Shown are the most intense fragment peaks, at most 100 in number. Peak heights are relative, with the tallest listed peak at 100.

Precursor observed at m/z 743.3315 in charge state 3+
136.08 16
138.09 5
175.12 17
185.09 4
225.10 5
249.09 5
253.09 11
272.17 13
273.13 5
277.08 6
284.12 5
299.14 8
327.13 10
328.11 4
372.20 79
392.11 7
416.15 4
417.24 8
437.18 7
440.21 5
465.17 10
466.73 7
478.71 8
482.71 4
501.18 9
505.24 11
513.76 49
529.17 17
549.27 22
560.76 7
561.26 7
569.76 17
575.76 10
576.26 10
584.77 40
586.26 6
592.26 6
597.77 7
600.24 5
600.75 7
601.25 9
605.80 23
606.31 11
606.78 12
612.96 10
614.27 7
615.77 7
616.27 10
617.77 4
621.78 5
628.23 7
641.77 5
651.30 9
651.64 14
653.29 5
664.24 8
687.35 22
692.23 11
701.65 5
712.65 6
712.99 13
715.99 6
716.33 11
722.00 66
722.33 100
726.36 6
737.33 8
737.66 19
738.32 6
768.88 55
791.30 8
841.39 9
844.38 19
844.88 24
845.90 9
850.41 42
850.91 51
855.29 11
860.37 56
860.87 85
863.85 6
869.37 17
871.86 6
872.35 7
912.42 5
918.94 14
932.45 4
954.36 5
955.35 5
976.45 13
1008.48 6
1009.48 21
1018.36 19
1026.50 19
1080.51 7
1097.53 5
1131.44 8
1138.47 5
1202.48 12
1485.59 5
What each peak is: 175.12 (y1), 272.17 (y2), 372.20 (y7 2+), 1026.50 (y10), 513.76 (y10 2+), 1097.53 (y11), 549.27 (y11 2+), 687.35 (y13 2+), 768.88 (y14 2+), 850.41 (y15 2+), 918.94 (y16 2+), 612.96 (y16 3+), 976.45 (y17 2+), 651.30 (y17 3+), 277.08 (b2), 392.11 (b3), 529.17 (b4), 692.23 (b5), 855.29 (b6), 1018.36 (b7), 1131.44 (b8), 1202.48 (b9), 1485.59 (b12), 726.36 (y7-NH3), 841.39 (y8-NH3), 912.42 (y9-NH3), 1008.48 (y10-H2O), 1009.48 (y10-NH3), 505.24 (y10-NH3 2+), 1080.51 (y11-NH3), 328.11 (b3-CH4SO), 465.17 (b4-CH4SO), 628.23 (b5-CH4SO), 791.30 (b6-CH4SO), 954.36 (b7-CH4SO), 249.09 (a2), 501.18 (a4), 664.24 (a5), 722.00 (p-CH4SO 3+), 737.33 (p-H2O 3+), 737.66 (p-NH3 3+), 284.12 (internal PAD), 416.15 (internal DHY), 440.21 (internal YYL), 136.08 (imm(Y)), 651.64 (y17 3+ isotope), 722.33 (p-CH4SO 3+ isotope), 850.91 (y15 2+ isotope), 955.35 (b7-CH4SO isotope)
Ranked matches: {"M[Oxidation]EDHYYYLAPADGGNSRPR": "99%"}
PTMs: oxidation on M1
Chemical formula: C96H138N28O32S
Monoisotopic mass: 2226.9753 Da
Mass error: -1.2 ppm
Share of listed intensity explained: 60%
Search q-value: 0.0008
Order not fixed by the main ion series: M1-E2, P10-D12, G13-R17

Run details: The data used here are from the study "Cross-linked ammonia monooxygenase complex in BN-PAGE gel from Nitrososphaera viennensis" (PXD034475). Sampled organism(s): Nitrososphaera viennensis EN76. Membranes from ultracentrifugation, DDM extraction, BN-PAGE; AMO band cut and cross-linked in-gel with DSSO, trypsin digestion; nano-LC (UltiMate 3000 RSLC) on Q Exactive HF-X, with or without FAIMS at CV -40/-55/-70 V. The sample: strain: EN76; material: membrane protein complex (ammonia monooxygenase band); treatment: DSSO cross-linking; medium: freshwater medium with ammonium chloride and pyruvate, continuous culture; extract: DDM membrane extract, BN-PAGE band 7. Protease used: trypsin. How were the ions fragmented? By HCD.